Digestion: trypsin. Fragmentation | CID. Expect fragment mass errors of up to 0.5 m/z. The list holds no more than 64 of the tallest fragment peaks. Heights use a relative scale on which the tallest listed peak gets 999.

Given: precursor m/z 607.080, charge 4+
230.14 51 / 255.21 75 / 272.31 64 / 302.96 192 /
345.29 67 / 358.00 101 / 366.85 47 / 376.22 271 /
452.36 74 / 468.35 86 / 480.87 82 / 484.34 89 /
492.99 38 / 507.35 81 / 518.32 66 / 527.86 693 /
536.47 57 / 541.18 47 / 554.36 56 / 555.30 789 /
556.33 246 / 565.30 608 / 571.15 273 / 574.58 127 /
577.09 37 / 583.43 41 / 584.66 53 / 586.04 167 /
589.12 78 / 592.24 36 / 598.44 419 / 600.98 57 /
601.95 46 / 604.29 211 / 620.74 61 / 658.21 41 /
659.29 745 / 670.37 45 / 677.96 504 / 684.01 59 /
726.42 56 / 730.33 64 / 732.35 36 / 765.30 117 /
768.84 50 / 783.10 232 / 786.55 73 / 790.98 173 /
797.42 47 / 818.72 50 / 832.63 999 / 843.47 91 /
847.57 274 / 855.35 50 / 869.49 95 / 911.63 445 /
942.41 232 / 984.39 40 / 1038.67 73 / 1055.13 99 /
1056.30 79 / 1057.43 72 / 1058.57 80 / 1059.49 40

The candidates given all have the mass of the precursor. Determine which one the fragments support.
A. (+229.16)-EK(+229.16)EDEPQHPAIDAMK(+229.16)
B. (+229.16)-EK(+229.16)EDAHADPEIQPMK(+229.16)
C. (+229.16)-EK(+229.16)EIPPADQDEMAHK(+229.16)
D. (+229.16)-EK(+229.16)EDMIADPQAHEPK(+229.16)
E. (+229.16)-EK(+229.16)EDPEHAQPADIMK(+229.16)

Option B. How many b and y ions match? 12 for A, 21 for B, 10 for C, 9 for D and 10 for E.

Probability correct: 99%
Identified fragments: 527.86 = y12(3+) or b10(3+), 677.96 = b8(2+), 911.63 = b12(2+), 847.57 = b11(2+), 376.22 = y1, 942.41 = b4-H2O, 604.29 = y3, 302.96 = y3(2+), 790.98 = y12(2+) or b10(2+), 480.87 = b4(2+), 507.35 = y2, 536.47 = y7(2+), 726.42 = b9(2+), 855.35 = y13(2+), 732.35 = y4